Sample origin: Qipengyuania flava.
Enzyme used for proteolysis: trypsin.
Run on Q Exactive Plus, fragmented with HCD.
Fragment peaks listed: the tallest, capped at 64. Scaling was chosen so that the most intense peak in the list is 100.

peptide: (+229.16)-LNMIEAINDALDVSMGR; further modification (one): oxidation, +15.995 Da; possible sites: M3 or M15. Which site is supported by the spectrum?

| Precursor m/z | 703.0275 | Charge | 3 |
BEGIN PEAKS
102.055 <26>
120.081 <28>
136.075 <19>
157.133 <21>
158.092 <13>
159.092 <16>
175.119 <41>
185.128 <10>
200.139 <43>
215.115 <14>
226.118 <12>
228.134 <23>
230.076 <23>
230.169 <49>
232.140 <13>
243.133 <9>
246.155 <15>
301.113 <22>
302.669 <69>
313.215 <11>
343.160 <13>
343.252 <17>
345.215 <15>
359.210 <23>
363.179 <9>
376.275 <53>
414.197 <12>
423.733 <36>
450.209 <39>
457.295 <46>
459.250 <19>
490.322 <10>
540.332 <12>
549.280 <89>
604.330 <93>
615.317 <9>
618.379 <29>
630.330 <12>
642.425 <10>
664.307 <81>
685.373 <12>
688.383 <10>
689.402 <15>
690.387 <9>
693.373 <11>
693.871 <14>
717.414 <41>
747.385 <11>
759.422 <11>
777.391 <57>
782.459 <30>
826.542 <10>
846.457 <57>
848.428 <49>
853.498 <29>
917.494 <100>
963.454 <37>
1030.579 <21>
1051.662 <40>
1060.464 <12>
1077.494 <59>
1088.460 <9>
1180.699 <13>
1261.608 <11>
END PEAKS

y5 at 549.280, b3 at 604.330 and b6 at 917.494: consistent with M3, not with M15. The modified site is M3, giving (+229.16)-LNM(+15.99)IEAINDALDVSMGR.

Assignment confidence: 99%
Peak assignments: y1 (175.119); y2 (232.140); y3 (363.179); y4 (450.209); y5 (549.280); y6 (664.307); y7 (777.391); y8 (848.428); y9 (963.454); y10 (1077.494); y12 (1261.608); b1 (343.252); b2 (457.295); b3 (604.330); b4 (717.414); b5 (846.457); b6 (917.494); b7 (1030.579); y1-NH3 (158.092); y2-NH3 (215.115); y10-NH3 (1060.464); b3-CH4SO (540.332); b5-CH4SO (782.459); b6-CH4SO (853.498); int. AI-CO (157.133); int. AI (185.128); int. IN-CO (200.139); int. IN (228.134); int. ND (230.076); int. IE (243.133); int. NDA (301.113); int. IND (343.160); int. AIND (414.197); Imm-E (102.055); intact tag (230.169)